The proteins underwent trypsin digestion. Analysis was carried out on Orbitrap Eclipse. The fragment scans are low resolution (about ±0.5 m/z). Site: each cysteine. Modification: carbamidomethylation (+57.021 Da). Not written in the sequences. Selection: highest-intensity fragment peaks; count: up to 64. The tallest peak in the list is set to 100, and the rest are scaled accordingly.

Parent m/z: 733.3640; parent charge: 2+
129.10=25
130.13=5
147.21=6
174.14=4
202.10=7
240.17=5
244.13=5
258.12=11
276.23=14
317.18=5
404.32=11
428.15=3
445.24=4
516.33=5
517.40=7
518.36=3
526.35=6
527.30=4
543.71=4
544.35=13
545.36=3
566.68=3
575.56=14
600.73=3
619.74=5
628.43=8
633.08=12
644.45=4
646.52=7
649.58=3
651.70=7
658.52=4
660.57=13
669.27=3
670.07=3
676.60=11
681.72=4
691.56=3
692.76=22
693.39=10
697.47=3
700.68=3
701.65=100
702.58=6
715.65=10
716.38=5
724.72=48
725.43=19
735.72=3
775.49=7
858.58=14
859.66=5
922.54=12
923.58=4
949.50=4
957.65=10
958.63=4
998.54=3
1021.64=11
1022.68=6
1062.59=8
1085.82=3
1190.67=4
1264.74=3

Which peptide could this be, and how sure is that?
1) NSDKVM[Oxidation]EELKEK (0.99)

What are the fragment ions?
147.21 y1, 276.23 y2, 404.32 y3, 517.40 y4, 646.52 y5, 775.49 y6, 922.54 y7, 1021.64 y8, 575.56 y9^2, 1264.74 y10, 633.08 y10^2, 676.60 y11^2, 202.10 b2, 317.18 b3, 445.24 b4, 544.35 b5, 949.50 b8, 1062.59 b9, 1190.67 b10, 660.57 b11^2, 129.10 y1-H2O, 258.12 y2-H2O, 628.43 y5-H2O, 428.15 b4-NH3, 526.35 b5-H2O, 174.14 a2, 516.33 a5, 724.72 parent-H2O^2, 518.36 y4 isotope, 545.36 b5 isotope, 923.58 y7 isotope, 1022.68 y8 isotope

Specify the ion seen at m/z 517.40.
The ion y4 accounts for m/z 517.40: the last 4 residues (LKEK), charge 1+.